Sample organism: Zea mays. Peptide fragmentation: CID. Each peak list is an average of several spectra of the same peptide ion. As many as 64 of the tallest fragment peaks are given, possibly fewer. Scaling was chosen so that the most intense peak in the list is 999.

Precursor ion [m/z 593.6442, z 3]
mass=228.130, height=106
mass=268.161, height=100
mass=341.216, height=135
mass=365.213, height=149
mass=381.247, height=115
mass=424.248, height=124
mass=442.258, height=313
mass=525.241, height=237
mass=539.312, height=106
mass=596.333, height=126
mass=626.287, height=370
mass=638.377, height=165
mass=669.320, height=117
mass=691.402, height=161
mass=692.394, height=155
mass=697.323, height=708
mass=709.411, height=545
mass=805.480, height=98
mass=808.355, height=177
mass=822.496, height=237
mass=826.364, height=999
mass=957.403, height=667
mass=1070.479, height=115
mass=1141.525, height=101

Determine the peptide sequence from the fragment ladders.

A precursor at m/z 593.6442 with charge 3+ means a neutral mass of 1777.911 Da.

Start at 19.018 (water plus a proton) and follow the y series from the C-terminus:
y 365.213: +346.195 = a stretch of undetermined residues
y 525.241: +160.028 = a gap, perhaps C + G
y 626.287: +101.046 = T
y 697.323: +71.036 = A
y 826.364: +129.041 = E
y 957.403: +131.039 = M
y 1070.479: +113.076 = L/I
y 1141.525: +71.046 = A
How far from the last y ion to MH+? 637.39 = a stretch of undetermined residues

The b series is read from the N-terminus and starts from a proton (1.007):
b2 228.130: +227.123 = a gap, perhaps A + R, or L/I + N, or Q + V
b3 341.216: +113.086 = L/I
b4 442.258: +101.042 = T
b5 539.312: +97.054 = P
b6 638.377: +99.065 = V
b7 709.411: +71.034 = A
b8 822.496: +113.085 = L/I

So far the sequence reads {227.123}LTPVALMEAT{160.028}{346.195}, with masses in place of the unread parts. Any L could be I.

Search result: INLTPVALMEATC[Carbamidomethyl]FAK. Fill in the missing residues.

Gap 227.123 -> IN (227.127)
Gap 160.028 -> C[Carbamidomethyl] (160.031)
Gap 346.195 -> FAK (346.200)
Its calculated mass is 1777.911 Da, and the precursor gives 1777.911.

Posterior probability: 0.99
Ion assignments: 228.130 = b2 | 268.161 = int(PVA) | 341.216 = b3 | 365.213 = y3 | 381.247 = int(PVAL) | 424.248 = b4-H2O | 442.258 = b4 | 525.241 = y4 | 539.312 = b5 | 626.287 = y5 | 638.377 = b6 | 669.320 = y12++ | 691.402 = b7-H2O | 692.394 = b7-NH3 | 697.323 = y6 | 709.411 = b7 | 808.355 = y7-H2O | 822.496 = b8 | 826.364 = y7 | 957.403 = y8 | 1070.479 = y9 | 1141.525 = y10